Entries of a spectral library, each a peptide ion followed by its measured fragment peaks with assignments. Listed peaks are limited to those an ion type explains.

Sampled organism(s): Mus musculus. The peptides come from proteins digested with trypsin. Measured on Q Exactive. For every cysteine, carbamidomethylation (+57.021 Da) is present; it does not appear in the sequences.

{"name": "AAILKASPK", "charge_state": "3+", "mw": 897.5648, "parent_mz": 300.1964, "data": [[70.0658, 20, "Imm-P"], [74.0606, 2, "y1++"], [84.0813, 28, "Imm-K-NH3"], [86.0969, 100, "Imm-L/I"], [101.1079, 1, "Imm-K"], [115.0868, 29, "a2+"], [129.1022, 37, "y1-H2O+"], [130.0863, 6, "y1-NH3+"], [143.0811, 9, "b2+"], [147.1125, 8, "y1+"], [157.1334, 26, "internal-AI-CO"], [185.1287, 5, "internal-AI"], [199.1803, 13, "internal-IL-CO"], [226.1542, 7, "y2-H2O+"], [227.1749, 2, "internal-IL"], [242.1855, 3, "internal-LK"], [244.1654, 18, "y2+"], [257.1554, 1, "y5-NH3++"], [265.6681, 1, "y5++"], [287.1710, 3, "internal-KAS"], [322.2105, 4, "y6++"], [331.1983, 7, "y3+"], [384.2213, 6, "y4-H2O+"], [400.2540, 2, "internal-LKAS"], [402.2336, 7, "y4+"], [512.3180, 1, "y5-H2O+"], [530.3290, 10, "y5+"], [643.4147, 6, "y6+"]]}
Confidence: 99%